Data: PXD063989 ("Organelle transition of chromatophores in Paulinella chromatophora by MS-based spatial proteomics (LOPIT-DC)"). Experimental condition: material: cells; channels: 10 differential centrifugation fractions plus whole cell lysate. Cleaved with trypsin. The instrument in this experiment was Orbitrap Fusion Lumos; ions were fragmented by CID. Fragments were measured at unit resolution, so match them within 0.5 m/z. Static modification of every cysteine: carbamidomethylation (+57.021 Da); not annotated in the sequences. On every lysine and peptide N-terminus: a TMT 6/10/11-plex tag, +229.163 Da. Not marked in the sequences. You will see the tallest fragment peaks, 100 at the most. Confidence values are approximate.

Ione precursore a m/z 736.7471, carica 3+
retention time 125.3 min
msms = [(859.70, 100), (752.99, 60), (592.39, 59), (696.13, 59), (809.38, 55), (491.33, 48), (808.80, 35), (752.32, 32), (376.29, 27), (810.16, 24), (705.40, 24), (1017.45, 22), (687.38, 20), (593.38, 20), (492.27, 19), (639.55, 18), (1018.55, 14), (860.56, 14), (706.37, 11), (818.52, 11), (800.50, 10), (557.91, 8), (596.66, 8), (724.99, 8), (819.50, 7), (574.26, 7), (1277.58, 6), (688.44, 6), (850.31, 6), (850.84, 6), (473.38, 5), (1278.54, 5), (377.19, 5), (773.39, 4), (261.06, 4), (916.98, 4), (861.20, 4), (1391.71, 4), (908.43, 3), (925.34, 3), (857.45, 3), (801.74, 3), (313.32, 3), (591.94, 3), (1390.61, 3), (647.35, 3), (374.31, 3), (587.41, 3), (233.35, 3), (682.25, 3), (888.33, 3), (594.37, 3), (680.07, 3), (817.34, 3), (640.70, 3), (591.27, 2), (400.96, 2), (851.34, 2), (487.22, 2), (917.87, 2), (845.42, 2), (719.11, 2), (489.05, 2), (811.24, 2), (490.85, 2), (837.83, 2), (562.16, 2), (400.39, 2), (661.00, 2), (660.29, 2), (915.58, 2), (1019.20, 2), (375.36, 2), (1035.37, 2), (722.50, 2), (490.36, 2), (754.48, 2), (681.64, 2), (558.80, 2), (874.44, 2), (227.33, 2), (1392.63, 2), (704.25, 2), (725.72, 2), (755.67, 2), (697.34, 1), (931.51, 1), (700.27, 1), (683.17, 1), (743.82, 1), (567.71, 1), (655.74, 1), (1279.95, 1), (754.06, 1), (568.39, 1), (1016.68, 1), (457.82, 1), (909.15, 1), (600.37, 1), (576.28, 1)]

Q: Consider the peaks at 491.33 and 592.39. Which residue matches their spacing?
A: That is a gap of 101.06, so it matches threonine (T) (residue mass 101.05).

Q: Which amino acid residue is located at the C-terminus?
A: Lysine, symbol K.

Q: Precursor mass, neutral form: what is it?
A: Taking the proton mass 1.00728 off the m/z and then multiplying by 3 gives 2207.219 Da.

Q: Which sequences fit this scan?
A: MEAVLDEPYILLTDK, 99%

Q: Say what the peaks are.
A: 376.29 [y1] | 377.19 [y1 13C] | 473.38 [y2-H2O] | 491.33 [y2] | 492.27 [y2 13C] | 557.91 [b8++] | 574.26 [y3-H2O] | 587.41 [y8-H2O++] | 592.39 [y3] | 593.38 [y3 13C] | 639.55 [b9++] | 696.13 [b10++] | 705.40 [y4] | 706.37 [y4 13C] | 752.32 [b11++] | 773.39 [b5] | 800.50 [y5-H2O] | 809.38 [b12++] | 818.52 [y5] | 819.50 [y5 13C] | 859.70 [b13++] | 888.33 [b6] | 916.98 [b14++] | 1017.45 [b7] | 1018.55 [b7 13C] | 1277.58 [b9] | 1278.54 [b9 13C] | 1390.61 [b10]

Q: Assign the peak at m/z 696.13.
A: m/z 696.13 is identified as b10++, representing the first 10 residues (MEAVLDEPYI), charge 2+.